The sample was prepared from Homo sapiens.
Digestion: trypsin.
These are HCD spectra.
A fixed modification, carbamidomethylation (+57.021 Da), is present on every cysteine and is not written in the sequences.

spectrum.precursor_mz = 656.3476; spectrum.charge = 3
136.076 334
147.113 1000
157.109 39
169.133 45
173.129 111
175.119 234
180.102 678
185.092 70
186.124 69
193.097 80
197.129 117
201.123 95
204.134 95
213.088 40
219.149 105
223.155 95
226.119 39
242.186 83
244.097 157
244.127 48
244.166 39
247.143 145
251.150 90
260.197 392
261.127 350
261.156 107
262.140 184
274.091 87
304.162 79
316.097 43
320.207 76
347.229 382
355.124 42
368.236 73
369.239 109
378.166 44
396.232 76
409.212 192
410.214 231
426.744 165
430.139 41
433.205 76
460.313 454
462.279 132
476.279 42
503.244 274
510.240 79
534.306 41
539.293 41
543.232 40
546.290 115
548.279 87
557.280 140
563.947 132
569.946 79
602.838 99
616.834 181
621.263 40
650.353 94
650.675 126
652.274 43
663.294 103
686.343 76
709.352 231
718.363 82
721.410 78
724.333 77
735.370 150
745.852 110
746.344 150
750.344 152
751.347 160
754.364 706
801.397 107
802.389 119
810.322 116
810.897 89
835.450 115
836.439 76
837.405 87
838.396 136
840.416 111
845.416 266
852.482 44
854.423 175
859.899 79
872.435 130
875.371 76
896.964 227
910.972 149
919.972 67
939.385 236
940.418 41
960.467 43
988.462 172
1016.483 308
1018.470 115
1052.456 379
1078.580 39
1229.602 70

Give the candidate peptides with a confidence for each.
- RRAPSVANVGSHCDLSLK: 99%

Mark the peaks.
147.113 y1, 157.109 b2++, 226.119 internal VGS-H2O, 242.186 y2-H2O, 244.127 internal VGS, 260.197 y2, 347.229 y3, 426.744 b8++, 460.313 y4, 476.279 b9++, 616.834 b12++, 650.675 prec-NH3+++, 721.410 b7-NH3, 735.370 y6, 745.852 b14-NH3++, 754.364 b14++, 802.389 b15-NH3++, 810.897 b15++, 835.450 b8-NH3, 845.416 b16-H2O++, 852.482 b8, 854.423 b16++, 872.435 y7, 896.964 y17-H2O++, 910.972 b17++, 1016.483 y9, 1078.580 b11-NH3, 1229.602 y11

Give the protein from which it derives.
Filamin-A (FLNA, P21333), residues 2148 to 2165.

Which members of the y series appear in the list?
y1, y2, y3, y4, y6, y7, y9 and y11.

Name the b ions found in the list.
b2, b8, b9, b12, b14, b15, b16 and b17.

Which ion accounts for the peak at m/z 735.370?
m/z 735.370 corresponds to y6, i.e. the last 6 residues (CDLSLK), charge 1+.